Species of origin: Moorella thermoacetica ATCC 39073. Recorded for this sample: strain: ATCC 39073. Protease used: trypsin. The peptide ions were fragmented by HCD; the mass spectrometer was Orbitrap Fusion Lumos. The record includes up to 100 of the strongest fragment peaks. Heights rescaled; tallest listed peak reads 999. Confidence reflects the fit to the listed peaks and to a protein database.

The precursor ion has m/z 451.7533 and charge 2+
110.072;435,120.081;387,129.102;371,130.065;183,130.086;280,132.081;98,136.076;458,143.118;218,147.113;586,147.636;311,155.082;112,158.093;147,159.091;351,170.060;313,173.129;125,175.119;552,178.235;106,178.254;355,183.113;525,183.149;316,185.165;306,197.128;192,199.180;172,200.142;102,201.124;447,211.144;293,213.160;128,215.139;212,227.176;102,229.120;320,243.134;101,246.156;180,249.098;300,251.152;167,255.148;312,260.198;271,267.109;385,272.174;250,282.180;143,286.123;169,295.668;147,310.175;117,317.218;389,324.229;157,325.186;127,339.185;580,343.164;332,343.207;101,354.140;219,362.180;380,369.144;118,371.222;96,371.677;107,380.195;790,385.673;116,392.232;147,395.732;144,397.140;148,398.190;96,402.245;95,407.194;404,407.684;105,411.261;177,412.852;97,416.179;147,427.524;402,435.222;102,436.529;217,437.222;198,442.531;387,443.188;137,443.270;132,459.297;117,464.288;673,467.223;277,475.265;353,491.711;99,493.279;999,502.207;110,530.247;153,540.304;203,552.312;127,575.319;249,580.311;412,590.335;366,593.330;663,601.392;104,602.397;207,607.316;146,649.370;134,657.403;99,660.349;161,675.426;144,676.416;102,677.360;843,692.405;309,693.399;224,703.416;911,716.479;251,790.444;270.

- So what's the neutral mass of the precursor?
  901.492 Da, from (m/z − 1.00728) × 2.

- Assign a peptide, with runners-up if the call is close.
  (pyro)-QVVEFGLK, very strong, 99%

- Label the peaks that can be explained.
  120.081 is F immonium, 129.102 is y1-H2O, 130.086 is y1-NH3, 147.113 is y1, 183.113 is a2, 260.198 is y2, 282.180 is a3, 310.175 is b3, 317.218 is y3, 464.288 is y4, 575.319 is y5-H2O, 593.330 is y5, 692.405 is y6